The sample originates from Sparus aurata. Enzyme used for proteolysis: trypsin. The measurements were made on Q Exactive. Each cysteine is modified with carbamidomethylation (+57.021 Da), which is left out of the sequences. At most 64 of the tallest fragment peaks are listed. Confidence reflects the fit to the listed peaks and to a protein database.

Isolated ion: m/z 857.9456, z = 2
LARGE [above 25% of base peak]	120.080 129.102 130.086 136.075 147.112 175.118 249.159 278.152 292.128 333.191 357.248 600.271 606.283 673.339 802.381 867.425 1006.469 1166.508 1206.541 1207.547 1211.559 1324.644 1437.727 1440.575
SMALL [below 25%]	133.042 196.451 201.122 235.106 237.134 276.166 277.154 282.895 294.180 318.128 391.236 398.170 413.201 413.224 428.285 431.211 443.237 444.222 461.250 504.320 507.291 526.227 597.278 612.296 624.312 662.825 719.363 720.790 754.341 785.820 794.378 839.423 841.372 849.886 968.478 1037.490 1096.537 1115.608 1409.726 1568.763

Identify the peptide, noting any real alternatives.
AERENPGLTQDIIMK
Estimated confidence: very high, 99%

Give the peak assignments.
- 1211.56: b11+
- 147.11: y1+
- 129.10: y1-H2O+
- 278.15: y2+
- 606.28: b11++
- 1437.73: b13+
- 1324.64: b12+
- 867.43: b8+
- 130.09: y1-NH3+
- 600.27: b5+
- 1568.76: b14+
- 391.24: y3+
- 504.32: y4+
- 662.83: b12++
- 1409.73: a13+
- 754.34: b7+
- 1115.61: y10+
- 719.36: b13++
- 612.30: int PGLTQD
- 597.28: b11-H2O++
- 1096.54: b10+
- 968.48: b9+
Likely interfering peptide: YIGGCCGFEPYHTR (2+, m/z 858.87): y1+ 175.12, y2+ 276.17, b2+ 277.15, y3+ 413.22, y5+ 673.34, y6+ 802.38, y8+ 1006.47, y12+ 1440.58